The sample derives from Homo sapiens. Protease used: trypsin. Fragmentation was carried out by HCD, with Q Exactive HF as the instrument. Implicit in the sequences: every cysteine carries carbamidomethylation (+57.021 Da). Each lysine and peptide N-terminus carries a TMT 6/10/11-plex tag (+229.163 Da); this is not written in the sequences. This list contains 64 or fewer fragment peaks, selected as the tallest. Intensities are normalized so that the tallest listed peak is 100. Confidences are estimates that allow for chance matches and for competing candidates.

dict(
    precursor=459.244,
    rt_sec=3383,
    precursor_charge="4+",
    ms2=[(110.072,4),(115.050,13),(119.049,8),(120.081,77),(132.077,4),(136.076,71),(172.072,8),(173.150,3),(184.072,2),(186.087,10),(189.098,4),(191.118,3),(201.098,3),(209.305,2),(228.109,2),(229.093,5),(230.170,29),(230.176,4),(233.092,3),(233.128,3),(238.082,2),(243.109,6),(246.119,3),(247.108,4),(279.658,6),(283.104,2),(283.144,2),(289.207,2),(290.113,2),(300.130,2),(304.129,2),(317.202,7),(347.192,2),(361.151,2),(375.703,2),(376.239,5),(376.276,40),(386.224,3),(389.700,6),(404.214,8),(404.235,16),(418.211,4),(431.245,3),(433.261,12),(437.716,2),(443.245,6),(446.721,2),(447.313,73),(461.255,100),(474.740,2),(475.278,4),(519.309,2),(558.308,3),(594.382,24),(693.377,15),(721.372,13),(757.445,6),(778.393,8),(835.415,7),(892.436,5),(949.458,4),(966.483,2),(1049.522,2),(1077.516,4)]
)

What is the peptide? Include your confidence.
1. SSGPYGGGGQYFAK (very high)

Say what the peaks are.
376.276 is y1, 447.313 is y2, 594.382 is y3, 757.445 is y4, 317.202 is b1, 404.235 is b2, 461.255 is b3, 558.308 is b4, 721.372 is b5, 778.393 is b6, 835.415 is b7, 892.436 is b8, 949.458 is b9, 1077.516 is b10, 386.224 is b2-H2O, 443.245 is b3-H2O, 289.207 is a1, 376.239 is a2, 433.261 is a3, 693.377 is a5, 1049.522 is a10, 115.050 is GG internal, 172.072 is GGG internal, 186.087 is GQ internal, 229.093 is GGGG internal, 243.109 is GGQ internal, 300.130 is GGGQ internal, 120.081 is F immonium, 136.076 is Y immonium, 230.170 is cleaved tag

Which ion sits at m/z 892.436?
The ion b8 accounts for m/z 892.436: the first 8 residues (SSGPYGGG), charge 1+.